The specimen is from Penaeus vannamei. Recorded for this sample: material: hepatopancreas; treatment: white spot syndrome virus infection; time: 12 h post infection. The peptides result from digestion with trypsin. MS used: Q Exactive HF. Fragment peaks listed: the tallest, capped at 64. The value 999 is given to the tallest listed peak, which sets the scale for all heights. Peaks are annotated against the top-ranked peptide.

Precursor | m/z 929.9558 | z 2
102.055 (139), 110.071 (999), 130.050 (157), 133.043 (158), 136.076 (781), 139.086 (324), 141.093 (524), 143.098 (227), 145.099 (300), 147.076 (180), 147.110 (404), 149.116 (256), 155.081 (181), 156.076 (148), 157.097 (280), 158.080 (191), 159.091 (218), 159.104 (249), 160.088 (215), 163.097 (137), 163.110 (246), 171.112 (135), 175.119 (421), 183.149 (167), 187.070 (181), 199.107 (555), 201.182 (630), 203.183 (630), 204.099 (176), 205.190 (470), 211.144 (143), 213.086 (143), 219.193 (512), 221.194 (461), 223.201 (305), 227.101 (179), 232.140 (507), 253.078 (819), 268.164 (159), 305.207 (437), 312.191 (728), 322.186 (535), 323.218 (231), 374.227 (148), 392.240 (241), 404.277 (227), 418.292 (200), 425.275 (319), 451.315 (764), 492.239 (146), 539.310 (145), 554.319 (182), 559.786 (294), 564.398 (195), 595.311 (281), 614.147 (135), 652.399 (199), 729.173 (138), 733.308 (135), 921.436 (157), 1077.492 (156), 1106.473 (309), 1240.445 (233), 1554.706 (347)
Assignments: 175.119 = y1, 232.140 = y2, 733.308 = y7, 1106.473 = y10, 392.240 = b1, 539.310 = b2, 652.399 = b3, 921.436 = p-NH3 2+, 102.055 = immonium E
Suggested sequence: (+304.21)-SFLTPFEAEGEDGR
Probability correct: 0.80
Neutral mass: 1857.897 Da